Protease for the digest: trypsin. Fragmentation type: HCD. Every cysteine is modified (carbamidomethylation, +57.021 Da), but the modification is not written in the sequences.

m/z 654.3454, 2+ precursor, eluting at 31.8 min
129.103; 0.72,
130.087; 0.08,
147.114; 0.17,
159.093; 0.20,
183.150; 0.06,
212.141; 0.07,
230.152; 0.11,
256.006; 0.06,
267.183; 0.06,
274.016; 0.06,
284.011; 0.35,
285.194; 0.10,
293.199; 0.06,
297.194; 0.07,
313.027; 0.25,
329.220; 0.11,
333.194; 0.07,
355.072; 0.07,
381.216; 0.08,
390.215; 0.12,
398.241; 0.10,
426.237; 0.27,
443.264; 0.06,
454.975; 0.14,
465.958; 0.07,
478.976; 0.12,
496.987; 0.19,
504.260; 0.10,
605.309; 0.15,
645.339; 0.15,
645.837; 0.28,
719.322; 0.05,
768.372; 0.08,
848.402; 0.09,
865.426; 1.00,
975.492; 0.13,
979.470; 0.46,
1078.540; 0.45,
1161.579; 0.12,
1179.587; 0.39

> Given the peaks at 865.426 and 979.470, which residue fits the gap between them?
A residue mass of 114.043, that of asparagine (N), matches the observed gap of 114.044.

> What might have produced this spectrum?
1. KTVNPYTNGWK, near certain, 99%

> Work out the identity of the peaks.
| m/z | ion |
|---|---|
| 865.426 | y7 |
| 129.103 | y1-H2O |
| 979.470 | y8 |
| 1078.540 | y9 |
| 1179.587 | y10 |
| 645.837 | precursor-NH3²⁺ |
| 426.237 | b4-NH3 |
| 159.093 | imm W |
| 147.114 | y1 |
| 645.339 | precursor-H2O²⁺ |
| 605.309 | y5 |
| 975.492 | b9 |
| 1161.579 | b10 |
| 390.215 | y3 |
| 230.152 | b2 |
| 329.220 | b3 |
| 504.260 | y4 |
| 848.402 | y7-NH3 |
| 130.087 | y1-NH3 |
| 768.372 | y6 |
| 212.141 | b2-H2O |
| 333.194 | y2 |
| 443.264 | b4 |
| 719.322 | int PYTNGW |